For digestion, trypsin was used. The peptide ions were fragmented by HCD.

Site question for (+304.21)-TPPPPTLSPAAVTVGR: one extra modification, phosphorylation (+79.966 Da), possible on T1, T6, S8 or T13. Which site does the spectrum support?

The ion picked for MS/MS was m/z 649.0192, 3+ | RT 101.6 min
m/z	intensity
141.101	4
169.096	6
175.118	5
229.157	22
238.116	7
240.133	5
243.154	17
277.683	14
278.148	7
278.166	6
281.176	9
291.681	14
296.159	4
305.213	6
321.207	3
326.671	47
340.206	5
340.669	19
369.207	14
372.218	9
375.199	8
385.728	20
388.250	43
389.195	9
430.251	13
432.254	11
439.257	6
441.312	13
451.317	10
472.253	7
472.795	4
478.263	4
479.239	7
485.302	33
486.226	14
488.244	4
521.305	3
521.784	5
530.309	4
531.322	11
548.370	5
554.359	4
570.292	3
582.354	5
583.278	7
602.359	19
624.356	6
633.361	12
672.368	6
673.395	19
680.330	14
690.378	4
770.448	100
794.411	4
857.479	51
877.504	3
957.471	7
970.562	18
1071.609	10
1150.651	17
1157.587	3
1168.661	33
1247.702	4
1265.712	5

Result: site T1, (+304.21)-T(+79.97)PPPPTLSPAAVTVGR. Take b1 at 486.226, b3 at 680.330 and y12 at 1168.661: this evidence fits T1 and not T6. T1 accounts for y9 at 857.479, y10 at 970.562 and y12 at 1168.661, which S8 cannot do. The evidence from y8 at 770.448, y9 at 857.479 and y12 at 1168.661 fits T1 and not T13.

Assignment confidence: very strong, 99%
Interpreted peaks: 141.101 (internal-PA-CO) | 169.096 (internal-PA) | 175.118 (y1) | 240.133 (internal-PAA) | 278.148 (internal-PPT-H2O) | 296.159 (internal-PPT) | 305.213 (cleaved tag) | 385.728 (y8^2) | 432.254 (y4) | 485.302 (b2-H3PO4) | 486.226 (b1) | 531.322 (y5) | 582.354 (b3-H3PO4) | 583.278 (b2) | 602.359 (y6) | 624.356 (y13-H2O^2) | 633.361 (y13^2) | 673.395 (y7) | 680.330 (b3) | 770.448 (y8) | 857.479 (y9) | 877.504 (b6-H3PO4) | 957.471 (b6-H2O) | 970.562 (y10) | 1071.609 (y11) | 1150.651 (y12-H2O) | 1157.587 (b8-H2O) | 1168.661 (y12) | 1247.702 (y13-H2O) | 1265.712 (y13)